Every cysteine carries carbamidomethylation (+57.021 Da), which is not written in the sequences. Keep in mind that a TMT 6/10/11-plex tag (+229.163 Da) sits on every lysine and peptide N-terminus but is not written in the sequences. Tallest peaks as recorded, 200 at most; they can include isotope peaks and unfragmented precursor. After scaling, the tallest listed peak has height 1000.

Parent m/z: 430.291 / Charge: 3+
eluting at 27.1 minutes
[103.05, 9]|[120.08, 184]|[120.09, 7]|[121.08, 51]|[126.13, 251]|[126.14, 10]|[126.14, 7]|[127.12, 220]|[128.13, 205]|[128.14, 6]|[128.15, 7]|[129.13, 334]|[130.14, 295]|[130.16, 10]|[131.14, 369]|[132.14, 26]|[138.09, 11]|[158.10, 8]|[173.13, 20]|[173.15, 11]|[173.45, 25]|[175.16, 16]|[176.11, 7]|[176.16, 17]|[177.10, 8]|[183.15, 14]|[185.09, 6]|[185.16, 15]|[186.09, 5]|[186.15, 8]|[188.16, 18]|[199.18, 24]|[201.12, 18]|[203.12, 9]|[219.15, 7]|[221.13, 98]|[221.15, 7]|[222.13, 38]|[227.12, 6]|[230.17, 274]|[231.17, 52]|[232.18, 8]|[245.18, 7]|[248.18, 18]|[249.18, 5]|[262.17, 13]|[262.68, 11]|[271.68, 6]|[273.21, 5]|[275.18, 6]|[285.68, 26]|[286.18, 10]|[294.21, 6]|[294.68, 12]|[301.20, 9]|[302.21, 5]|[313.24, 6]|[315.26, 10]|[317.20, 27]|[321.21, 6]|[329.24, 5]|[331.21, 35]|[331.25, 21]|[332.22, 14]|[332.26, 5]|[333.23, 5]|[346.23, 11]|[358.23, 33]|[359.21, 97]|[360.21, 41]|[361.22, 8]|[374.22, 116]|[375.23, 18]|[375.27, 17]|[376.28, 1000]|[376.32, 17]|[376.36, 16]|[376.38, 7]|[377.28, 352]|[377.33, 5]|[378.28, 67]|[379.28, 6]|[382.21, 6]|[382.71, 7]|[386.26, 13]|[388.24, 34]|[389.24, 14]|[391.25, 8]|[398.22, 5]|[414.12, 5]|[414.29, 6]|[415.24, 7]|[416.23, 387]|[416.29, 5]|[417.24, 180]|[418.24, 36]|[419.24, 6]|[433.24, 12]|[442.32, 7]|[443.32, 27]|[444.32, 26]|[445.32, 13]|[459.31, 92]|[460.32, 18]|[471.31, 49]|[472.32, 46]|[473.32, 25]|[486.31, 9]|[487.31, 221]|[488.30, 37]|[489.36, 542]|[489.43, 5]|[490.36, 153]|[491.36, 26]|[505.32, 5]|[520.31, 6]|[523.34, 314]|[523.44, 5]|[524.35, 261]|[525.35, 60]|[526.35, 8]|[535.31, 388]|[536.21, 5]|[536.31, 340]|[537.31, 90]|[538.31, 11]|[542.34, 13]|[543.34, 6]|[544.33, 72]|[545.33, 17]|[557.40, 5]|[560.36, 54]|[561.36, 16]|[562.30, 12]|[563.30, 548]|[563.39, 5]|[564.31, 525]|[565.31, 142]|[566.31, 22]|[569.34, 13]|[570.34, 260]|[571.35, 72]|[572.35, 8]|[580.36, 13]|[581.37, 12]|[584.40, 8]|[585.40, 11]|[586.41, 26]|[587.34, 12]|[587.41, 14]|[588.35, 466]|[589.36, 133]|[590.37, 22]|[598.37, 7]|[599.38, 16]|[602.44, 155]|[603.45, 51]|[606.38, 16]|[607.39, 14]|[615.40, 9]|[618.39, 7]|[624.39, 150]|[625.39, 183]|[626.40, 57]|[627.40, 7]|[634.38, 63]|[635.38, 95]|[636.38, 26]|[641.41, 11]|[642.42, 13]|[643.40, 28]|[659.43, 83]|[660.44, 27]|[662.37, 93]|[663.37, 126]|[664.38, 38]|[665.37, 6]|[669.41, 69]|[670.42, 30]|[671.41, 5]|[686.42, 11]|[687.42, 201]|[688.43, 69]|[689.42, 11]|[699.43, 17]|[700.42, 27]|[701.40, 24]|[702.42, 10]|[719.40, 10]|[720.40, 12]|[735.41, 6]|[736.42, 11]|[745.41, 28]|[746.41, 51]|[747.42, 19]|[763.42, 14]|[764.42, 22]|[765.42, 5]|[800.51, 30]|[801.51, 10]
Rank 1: SGITVILK, 0.99
Chemical formula: C54[13C]8H111N11[15N]2O15
Calculated monoisotopic mass: 1287.8532 Da
Explained intensity: 47%
Marked peaks: reporter ion (126.13), reporter ion (127.12), reporter ion (128.13), reporter ion (129.13), reporter ion (130.14), reporter ion (131.14), reporter ion 13C (132.14), TV-28 internal (173.13), TV internal (201.12), cleaved tag (230.17), cleaved tag 13C (231.17), cleaved tag 13C2 (232.18), y2(2+) (245.18), b1 (317.20), a2 (346.23), b2 (374.22), b2 13C (375.23), y1 (376.28), a3 (459.31), a3 13C (460.32), b3 (487.31), y2 (489.36), y2 13C (490.36), y2 13C2 (491.36), a4 (560.36), a4 13C (561.36), b4-18 (570.34), b4-18 13C (571.35), b4-18 13C2 (572.35), b4 (588.35), b4 13C (589.36), b4 13C2 (590.37), y3 (602.44), y3 13C (603.45), a5 (659.43), a5 13C (660.44), b5-18 (669.41), b5-18 13C (670.42), b5 (687.42), b5 13C (688.43), b6 (800.51), b6 13C (801.51)

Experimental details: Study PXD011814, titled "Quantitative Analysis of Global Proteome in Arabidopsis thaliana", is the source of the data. Species sampled: Arabidopsis thaliana. Sample details: material: seedling. Digested with trypsin. The mass spectrometer used was Q Exactive, with HCD as the fragmentation method.